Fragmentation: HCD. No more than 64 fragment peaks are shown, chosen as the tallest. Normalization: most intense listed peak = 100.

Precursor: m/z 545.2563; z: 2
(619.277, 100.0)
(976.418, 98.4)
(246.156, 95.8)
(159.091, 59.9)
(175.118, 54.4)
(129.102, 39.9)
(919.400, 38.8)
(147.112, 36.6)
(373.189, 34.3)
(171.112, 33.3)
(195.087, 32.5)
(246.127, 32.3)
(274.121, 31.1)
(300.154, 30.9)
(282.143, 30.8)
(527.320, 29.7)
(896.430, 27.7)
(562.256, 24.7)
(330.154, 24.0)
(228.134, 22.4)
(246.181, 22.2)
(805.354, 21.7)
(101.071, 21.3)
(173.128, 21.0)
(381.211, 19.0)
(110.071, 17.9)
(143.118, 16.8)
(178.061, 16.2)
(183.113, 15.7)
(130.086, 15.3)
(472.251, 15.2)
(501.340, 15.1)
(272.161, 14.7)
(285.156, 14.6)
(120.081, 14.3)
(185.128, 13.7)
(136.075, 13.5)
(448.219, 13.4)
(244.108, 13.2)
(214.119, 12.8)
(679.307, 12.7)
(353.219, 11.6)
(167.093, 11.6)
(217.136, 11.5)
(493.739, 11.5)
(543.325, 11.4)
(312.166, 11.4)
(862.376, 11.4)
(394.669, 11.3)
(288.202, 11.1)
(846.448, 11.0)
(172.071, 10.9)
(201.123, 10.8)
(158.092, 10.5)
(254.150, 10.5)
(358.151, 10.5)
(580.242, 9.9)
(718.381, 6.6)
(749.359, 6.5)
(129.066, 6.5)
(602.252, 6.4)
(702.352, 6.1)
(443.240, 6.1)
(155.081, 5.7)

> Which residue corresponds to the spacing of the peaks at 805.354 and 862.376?
The gap amounts to 57.022; the matching residue is glycine (G) at residue mass 57.021.

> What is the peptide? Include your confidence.
- IGGGWGNSDAR 99%

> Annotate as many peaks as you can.
143.118 is a2 | 158.092 is y1-NH3 | 159.091 is immonium W | 171.112 is b2 | 172.071 is GN internal | 175.118 is y1 | 228.134 is b3 | 244.108 is GW internal | 246.156 is y2 | 285.156 is b4 | 358.151 is WGN internal | 394.669 is y7-NH3^2 | 448.219 is y4 | 562.256 is y5 | 602.252 is y6-NH3 | 619.277 is y6 | 805.354 is y7 | 862.376 is y8 | 919.400 is y9 | 976.418 is y10

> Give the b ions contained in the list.
b2, b3 and b4.

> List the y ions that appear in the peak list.
y1, y2, y4, y5, y6, y7, y8, y9 and y10.

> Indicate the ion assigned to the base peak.
The peak at m/z 619.277 belongs to y6, i.e. the last 6 residues (GNSDAR), charge 1+.